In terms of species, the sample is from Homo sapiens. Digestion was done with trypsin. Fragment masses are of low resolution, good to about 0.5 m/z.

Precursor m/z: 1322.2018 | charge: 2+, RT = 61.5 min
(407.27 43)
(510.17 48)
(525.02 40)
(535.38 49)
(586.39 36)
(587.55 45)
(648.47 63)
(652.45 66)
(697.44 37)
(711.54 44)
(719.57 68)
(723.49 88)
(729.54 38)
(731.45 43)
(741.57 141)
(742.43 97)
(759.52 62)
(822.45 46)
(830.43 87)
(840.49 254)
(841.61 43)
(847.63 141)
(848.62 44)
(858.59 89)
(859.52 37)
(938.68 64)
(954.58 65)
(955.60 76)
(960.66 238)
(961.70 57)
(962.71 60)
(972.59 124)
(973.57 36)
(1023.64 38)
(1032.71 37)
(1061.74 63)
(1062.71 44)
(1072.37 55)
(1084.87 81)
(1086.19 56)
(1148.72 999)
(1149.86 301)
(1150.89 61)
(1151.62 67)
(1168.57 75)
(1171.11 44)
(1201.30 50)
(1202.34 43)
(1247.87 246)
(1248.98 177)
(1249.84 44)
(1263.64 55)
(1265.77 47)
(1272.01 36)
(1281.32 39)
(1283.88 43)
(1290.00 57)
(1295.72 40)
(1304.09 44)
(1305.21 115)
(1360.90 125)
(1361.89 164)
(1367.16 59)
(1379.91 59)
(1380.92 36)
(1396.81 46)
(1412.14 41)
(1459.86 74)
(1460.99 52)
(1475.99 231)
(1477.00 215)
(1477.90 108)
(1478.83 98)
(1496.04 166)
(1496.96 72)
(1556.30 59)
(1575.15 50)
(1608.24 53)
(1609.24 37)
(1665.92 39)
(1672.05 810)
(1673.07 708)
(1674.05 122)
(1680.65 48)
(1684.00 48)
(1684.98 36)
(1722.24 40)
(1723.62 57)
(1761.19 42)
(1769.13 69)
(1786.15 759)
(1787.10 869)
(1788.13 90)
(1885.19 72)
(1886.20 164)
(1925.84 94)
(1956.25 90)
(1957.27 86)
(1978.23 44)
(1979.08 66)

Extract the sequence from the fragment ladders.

The precursor appears at m/z 1322.2018 with charge 2+; its neutral mass is 2642.389 Da.

y series | from C-terminus | start H2O + H+ (19.018):
y? 407.27: +388.25 = a stretch that the mass alone does not identify
y? 535.38: +128.11 = K/Q
y? 648.47: +113.09 = L/I
y? 719.57: +71.10 = A
y? 847.63: +128.06 = K/Q
y? 960.66: +113.03 = L/I
y? 1061.74: +101.08 = T
y? 1148.72: +86.98 = S
y? 1247.87: +99.15 = V
y? 1360.90: +113.03 = L/I
y? 1475.99: +115.09 = D
y? 1575.15: +99.16 = V
y? 1672.05: +96.90 = P
y? 1786.15: +114.10 = N
y? 1885.19: +99.04 = V
y? 1956.25: +71.06 = A
Taking the last y ion from MH+ leaves 687.15 = a stretch that the mass alone does not identify

b ions read from the N-terminal end; the starting point is a proton (1.007):
b? 759.52: +758.51 = a stretch that the mass alone does not identify
b? 858.59: +99.07 = V
b? 972.59: +114.00 = N
b? 1168.57: +195.98 = a gap that could be P + V
b? 1283.88: +115.31 = D
b? 1396.81: +112.93 = L/I
b? 1496.04: +99.23 = V
b? 1684.00: +187.96 = a gap that could be G + M, or S + T

What the steps support is <gap 687.15>AVNPVDLVSTL(K/Q)AL(K/Q)<gap 388.25>; they leave the rest open. Any L could be I.

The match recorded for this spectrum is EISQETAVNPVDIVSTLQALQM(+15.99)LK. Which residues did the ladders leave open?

The gap of 687.15 is EISQET, calculated 687.308.
The gap of 388.25 is M(+15.99)LK, calculated 388.214.
Its calculated mass is 2642.384 Da, and the precursor gives 2642.389.

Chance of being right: 0.99
Peak labels: y3 at 407.27 | y4 at 535.38 | y5 at 648.47 | y6 at 719.57 | y7 at 847.63 | y8 at 960.66 | y9 at 1061.74 | y10 at 1148.72 | y11 at 1247.87 | y12 at 1360.90 | y13 at 1475.99 | y14 at 1575.15 | y15 at 1672.05 | y16 at 1786.15 | y17 at 1885.19 | y18 at 1956.25 | y22(2+) at 1201.30 | b7 at 759.52 | b8 at 858.59 | b9 at 972.59 | b11 at 1168.57 | b12 at 1283.88 | b13 at 1396.81 | b14 at 1496.04 | b16 at 1684.00 | y20-18(2+) at 1084.87 | b7-18 at 741.57 | b8-18 at 840.49 | b9-18 at 954.58 | b9-17 at 955.60 | b11-17 at 1151.62 | b12-18 at 1265.77 | b16-18 at 1665.92 | b19-18 at 1978.23 | b19-17 at 1979.08 | a7 at 731.45 | a8 or y7-17 at 830.43 | y7 iso1 at 848.62 | b8 iso1 at 859.52 | y8 iso1 at 961.70 | b9 iso1 at 973.57 | y9 iso1 at 1062.71 | y10 iso1 at 1149.86 | y11 iso1 at 1248.98 | y13 iso1 at 1477.00 | b14 iso1 at 1496.96 | y15 iso1 at 1673.07 | b16 iso1 at 1684.98 | y16 iso1 at 1787.10 | y18 iso1 at 1957.27